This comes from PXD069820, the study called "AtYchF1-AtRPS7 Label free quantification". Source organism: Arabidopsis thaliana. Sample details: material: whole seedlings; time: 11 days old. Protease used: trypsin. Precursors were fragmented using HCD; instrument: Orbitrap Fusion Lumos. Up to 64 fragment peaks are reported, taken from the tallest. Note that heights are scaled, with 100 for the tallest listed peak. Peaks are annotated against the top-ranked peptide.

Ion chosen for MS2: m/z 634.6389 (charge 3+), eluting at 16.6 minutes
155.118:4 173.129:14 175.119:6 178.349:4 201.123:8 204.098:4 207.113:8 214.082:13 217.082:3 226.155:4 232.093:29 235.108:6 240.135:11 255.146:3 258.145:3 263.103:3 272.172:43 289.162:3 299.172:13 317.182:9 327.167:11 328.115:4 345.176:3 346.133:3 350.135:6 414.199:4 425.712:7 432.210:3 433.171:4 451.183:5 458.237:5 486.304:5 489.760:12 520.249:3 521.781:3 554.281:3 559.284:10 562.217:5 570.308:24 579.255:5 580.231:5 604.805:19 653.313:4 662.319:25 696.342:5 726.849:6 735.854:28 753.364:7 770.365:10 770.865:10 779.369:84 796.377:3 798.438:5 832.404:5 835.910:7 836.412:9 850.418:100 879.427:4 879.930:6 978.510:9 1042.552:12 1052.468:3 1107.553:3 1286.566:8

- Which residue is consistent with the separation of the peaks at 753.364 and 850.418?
  The gap amounts to 97.054; the matching residue is proline (P) at residue mass 97.053.

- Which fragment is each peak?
  y(1)	175.119
y(2)	272.172
y(4)	458.237
y(5)	559.284
y(6)	696.342
y(7)	753.364
y(8)	850.418
y(8)(2+)	425.712
y(9)	978.510
y(9)(2+)	489.760
y(10)	1107.553
y(10)(2+)	554.281
y(11)(2+)	604.805
y(12)(2+)	662.319
y(13)(2+)	735.854
y(14)(2+)	779.369
y(15)(2+)	835.910
y(16)(2+)	879.427
b(3)	232.093
b(4)	345.176
b(5)	432.210
y(2)-NH3	255.146
y(8)-H2O	832.404
y(12)-H2O(2+)	653.313
y(13)-H2O(2+)	726.849
y(14)-H2O(2+)	770.365
b(3)-H2O	214.082
b(4)-H2O	327.167
b(5)-H2O	414.199
a(3)	204.098
a(4)	317.182
int SI-CO	173.129
int SI	201.123
int SF-CO	207.113
int DT	217.082
int KP	226.155
int SF	235.108
int EK-H2O	240.135
int EK	258.145
int FD	263.103
int SFD	350.135
int SFDT	451.183
int PGHTGE	579.255
y(14)-H2O(2+) M+1	770.865
y(15)(2+) M+1	836.412
y(16)(2+) M+1	879.930

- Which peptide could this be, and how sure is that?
  SGSISFDTEKPGHTGEPR [very strong, 99%]

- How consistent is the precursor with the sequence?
  We calculate m/z 634.6378, so the error is +1.8 ppm.

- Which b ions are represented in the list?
  b3, b4 and b5.